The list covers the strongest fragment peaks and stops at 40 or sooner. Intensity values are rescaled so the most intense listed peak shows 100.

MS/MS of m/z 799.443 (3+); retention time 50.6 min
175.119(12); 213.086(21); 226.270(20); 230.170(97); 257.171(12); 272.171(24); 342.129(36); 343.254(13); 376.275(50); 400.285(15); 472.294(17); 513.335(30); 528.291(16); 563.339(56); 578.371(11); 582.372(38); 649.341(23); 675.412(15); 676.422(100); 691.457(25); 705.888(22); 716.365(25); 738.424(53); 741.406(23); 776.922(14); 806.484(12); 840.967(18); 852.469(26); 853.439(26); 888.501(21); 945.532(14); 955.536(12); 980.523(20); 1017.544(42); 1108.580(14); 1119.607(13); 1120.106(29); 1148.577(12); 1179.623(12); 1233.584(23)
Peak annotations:
376.275,y1
578.371,y3
691.457,y4
806.484,y5
582.372,y6++
343.254,b1
472.294,b2
716.365,b4
1233.584,b9
853.439,b11++
230.170,whole tag
Hits:
1. [+229.1629]-LEEDMSLADK[+229.1629]DLTTK[+229.1629] (prob. 99%)
Modified residues: a TMT 6/10/11-plex tag on the N-terminus, a TMT 6/10/11-plex tag on K10 and a TMT 6/10/11-plex tag on K15; Formula: C95[13C]12H181N20[15N]3O35S; Theoretical neutral mass: 2395.3125 Da; Explained intensity: 32%; Cleavages seen: 8 of 14; Protein: Protein AHNAK2 (AHNAK2, Q8IVF2); Protein's organism: Homo sapiens; Neutral mass: 2395.307 Da; Residues whose order the peaks leave open: E3-D4, M5-D9

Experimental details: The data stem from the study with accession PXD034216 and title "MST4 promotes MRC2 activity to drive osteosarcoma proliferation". Species: Homo sapiens. Recorded for this sample: strain: SaOS-2; material: osteosarcoma cells; tmt mix: MST4 overexpression and empty vector control, three replicates each. Protein digestion was performed with trypsin. MS instrument: Orbitrap Fusion | fragmentation: HCD.